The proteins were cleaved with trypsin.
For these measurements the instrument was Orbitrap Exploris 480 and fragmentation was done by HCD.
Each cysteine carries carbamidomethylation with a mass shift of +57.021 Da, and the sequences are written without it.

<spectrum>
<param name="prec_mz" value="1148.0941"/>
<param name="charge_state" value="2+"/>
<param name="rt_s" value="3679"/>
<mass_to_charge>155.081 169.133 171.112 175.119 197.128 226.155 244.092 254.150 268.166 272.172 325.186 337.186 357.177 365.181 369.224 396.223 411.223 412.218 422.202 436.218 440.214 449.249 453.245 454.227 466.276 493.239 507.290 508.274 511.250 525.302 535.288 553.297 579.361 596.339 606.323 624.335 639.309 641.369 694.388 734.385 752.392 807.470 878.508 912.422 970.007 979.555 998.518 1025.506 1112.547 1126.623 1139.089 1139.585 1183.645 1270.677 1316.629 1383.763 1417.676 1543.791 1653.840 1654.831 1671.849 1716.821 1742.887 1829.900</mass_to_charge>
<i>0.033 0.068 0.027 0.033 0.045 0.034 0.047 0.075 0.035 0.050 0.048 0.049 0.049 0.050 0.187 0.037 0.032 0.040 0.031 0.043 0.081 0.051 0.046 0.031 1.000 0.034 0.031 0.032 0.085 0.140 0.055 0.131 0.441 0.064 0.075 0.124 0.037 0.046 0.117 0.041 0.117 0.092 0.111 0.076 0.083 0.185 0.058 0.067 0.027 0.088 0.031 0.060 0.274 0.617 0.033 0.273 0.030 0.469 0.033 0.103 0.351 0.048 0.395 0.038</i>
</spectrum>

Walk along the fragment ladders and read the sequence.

Taking the precursor at m/z 1148.0941 with its charge of 2+, we get a neutral mass of 2294.174 Da.

The y series goes from the C-terminus, and its starting value is water plus a proton (19.018):
y1 175.119: +156.101 = R
y2 272.172: +97.053 = P
y3 369.224: +97.052 = P
y4 466.276: +97.052 = P
y5 579.361: +113.085 = L/I
y6 694.388: +115.027 = D
y7 807.470: +113.082 = L/I
y8 878.508: +71.038 = A
y9 979.555: +101.047 = T
y10 1126.623: +147.068 = F
y11 1183.645: +57.022 = G
y12 1270.677: +87.032 = S
y13 1383.763: +113.086 = L/I
y14 1543.791: +160.028 = C(+57.02)
y15 1671.849: +128.058 = Q
y16 1742.887: +71.038 = A
Gap between the last y ion and the whole peptide (MH+): 552.29 = an unread stretch

b series, reading in from the N-terminus, initial value a proton (1.007):
b2 171.112: +170.105 = a gap (could be A + V, or G + L/I, in either order)
b 357.177: +186.065 = a gap (could be W, or A + D, or E + G, in either order)
b 454.227: +97.050 = P
b 553.297: +99.070 = V
b 624.335: +71.038 = A
b 752.392: +128.057 = Q
b 912.422: +160.030 = C(+57.02)
b 1025.506: +113.084 = L/I
b 1112.547: +87.041 = S
b 1316.629: +204.082 = a gap (could be F + G, in either order)
b 1417.676: +101.047 = T
b 1716.821: +299.145 = a gap (could be L/I + W, in either order)
b 1829.900: +113.079 = L/I

Sequence with mass gaps: [gap 170.105][gap 186.065]PVAQCLSGFTALDLPPPR. Any L could be I.

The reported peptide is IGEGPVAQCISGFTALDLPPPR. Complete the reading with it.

- IG: calculated 170.106, observed 170.105
- EG: calculated 186.064, observed 186.065
Peptide mass: 2294.173 Da (calculated).

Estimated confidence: confident, 99%
Assigned peaks: 155.081 (internal GP); 169.133 (internal PV-CO); 171.112 (b2); 175.119 (y1); 197.128 (internal PV); 244.092 (internal GEG); 254.150 (internal GPV); 268.166 (internal PVA); 272.172 (y2); 325.186 (internal GPVA); 357.177 (b4); 369.224 (y3); 396.223 (internal PVAQ); 436.218 (b5-H2O); 449.249 (y4-NH3); 454.227 (b5); 466.276 (y4); 525.302 (a6); 535.288 (b6-H2O); 553.297 (b6); 579.361 (y5); 596.339 (a7); 606.323 (b7-H2O); 624.335 (b7); 694.388 (y6); 734.385 (b8-H2O); 752.392 (b8); 807.470 (y7); 878.508 (y8); 912.422 (b9); 970.007 (y18²⁺); 979.555 (y9); 998.518 (y19²⁺); 1025.506 (b10); 1112.547 (b11); 1126.623 (y10); 1139.089 (prec-H2O²⁺); 1139.585 (prec-NH3²⁺); 1183.645 (y11); 1270.677 (y12); 1316.629 (b13); 1383.763 (y13); 1417.676 (b14); 1543.791 (y14); 1653.840 (y15-H2O); 1654.831 (y15-NH3); 1671.849 (y15); 1716.821 (b17); 1742.887 (y16); 1829.900 (b18)